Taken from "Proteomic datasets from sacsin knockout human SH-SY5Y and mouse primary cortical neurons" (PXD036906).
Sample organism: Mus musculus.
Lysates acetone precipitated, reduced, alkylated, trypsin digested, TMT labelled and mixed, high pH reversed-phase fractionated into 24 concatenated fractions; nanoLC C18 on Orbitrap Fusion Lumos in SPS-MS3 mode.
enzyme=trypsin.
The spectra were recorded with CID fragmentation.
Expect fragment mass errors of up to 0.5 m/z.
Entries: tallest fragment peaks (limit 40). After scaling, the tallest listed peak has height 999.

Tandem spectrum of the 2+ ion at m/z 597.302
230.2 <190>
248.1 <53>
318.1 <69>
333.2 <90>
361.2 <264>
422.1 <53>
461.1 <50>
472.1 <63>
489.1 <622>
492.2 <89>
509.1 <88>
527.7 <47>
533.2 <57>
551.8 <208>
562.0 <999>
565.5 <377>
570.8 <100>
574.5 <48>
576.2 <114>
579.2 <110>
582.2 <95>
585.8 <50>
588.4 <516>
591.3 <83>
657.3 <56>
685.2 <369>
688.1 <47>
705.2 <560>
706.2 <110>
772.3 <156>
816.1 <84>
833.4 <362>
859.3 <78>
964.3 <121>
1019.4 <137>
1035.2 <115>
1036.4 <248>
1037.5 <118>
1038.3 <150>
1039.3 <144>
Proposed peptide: [TMT6plex]-MQPVSSC[Carbamidomethyl]R
Assignment confidence: high
Elemental formula: C45[13C]4H85N14[15N]O15S2; Theoretical neutral mass: 1192.5896 Da; Intensity explained: 51%; Bond coverage: 6 of 7; Taxon: Mus musculus; Neutral mass: 1192.589 Da; Order not fixed by the main ion series: P3-V4
Ion assignments:
422.1 → y3
509.1 → y4
705.2 → y6
833.4 → y7
361.2 → b1
489.1 → b2
685.2 → b4
772.3 → b5
859.3 → b6
1019.4 → b7
318.1 → y2-17
688.1 → y6-17
472.1 → b2-17
333.2 → a1
461.1 → a2
657.3 → a4
588.4 → prec-18^2+
706.2 → y6 M+1